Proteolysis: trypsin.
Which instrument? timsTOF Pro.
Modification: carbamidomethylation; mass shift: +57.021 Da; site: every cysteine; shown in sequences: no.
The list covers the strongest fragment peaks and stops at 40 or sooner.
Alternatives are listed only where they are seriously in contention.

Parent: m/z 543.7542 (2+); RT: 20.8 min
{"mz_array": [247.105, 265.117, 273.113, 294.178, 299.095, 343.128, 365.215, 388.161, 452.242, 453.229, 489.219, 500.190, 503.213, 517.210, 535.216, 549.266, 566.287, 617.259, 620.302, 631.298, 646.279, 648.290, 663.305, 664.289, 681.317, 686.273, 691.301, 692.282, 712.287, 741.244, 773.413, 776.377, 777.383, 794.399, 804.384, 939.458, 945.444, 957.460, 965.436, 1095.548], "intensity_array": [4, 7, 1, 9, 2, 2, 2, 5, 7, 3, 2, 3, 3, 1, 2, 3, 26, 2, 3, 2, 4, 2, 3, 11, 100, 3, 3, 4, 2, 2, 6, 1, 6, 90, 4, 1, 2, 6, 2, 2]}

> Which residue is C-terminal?
K (lysine).

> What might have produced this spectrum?
1) EYLDNSAFK: 0.99

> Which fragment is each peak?
265.12: a2+, 294.18: y2+, 365.22: y3+, 452.24: y4+, 503.21: b4-H2O+, 549.27: y5-NH3+, 566.29: y5+, 617.26: b5-H2O+, 663.31: y6-H2O+, 664.29: y6-NH3+, 681.32: y6+, 776.38: y7-H2O+, 794.40: y7+, 939.46: y8-H2O+, 957.46: y8+

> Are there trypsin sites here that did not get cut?
No missed sites.